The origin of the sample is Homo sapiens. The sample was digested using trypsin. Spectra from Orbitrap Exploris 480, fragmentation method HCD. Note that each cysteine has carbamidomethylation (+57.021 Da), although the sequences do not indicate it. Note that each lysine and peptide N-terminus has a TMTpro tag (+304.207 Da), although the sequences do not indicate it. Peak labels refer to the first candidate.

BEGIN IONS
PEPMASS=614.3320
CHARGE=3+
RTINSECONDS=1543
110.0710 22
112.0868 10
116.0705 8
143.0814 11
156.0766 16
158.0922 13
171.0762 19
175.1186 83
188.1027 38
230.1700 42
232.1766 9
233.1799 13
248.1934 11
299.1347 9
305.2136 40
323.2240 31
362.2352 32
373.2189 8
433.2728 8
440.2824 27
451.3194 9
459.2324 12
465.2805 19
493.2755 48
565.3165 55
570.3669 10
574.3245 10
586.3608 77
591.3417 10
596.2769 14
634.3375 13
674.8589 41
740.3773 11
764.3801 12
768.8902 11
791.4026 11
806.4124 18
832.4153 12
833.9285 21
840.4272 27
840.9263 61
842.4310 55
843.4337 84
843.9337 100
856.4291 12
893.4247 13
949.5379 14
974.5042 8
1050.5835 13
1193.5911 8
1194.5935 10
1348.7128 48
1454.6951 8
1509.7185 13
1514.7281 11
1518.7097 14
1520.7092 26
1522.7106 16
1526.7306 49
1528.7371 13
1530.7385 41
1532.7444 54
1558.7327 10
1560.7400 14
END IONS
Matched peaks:
y1 +R 175.1186
y6 949.5379
y7 +T 1050.5835
y10 +P(+15.99)GQ 1348.7128
y10 2+ 674.8589
y11 2+ +M 740.3773
b1 +G 362.2352
b2 +M 493.2755
b5 +P(+15.99)GQ 791.4026
y1-NH3 158.0922
a2 465.2805
int. P(+15.99)GQ 299.1347
imm(R-NH3) 112.0868
whole tag 305.2136
Best match: GMP(+15.99)GQTGP(+15.99)KGDR (tentative, 40%)
Precursor neutral mass: 1839.974 Da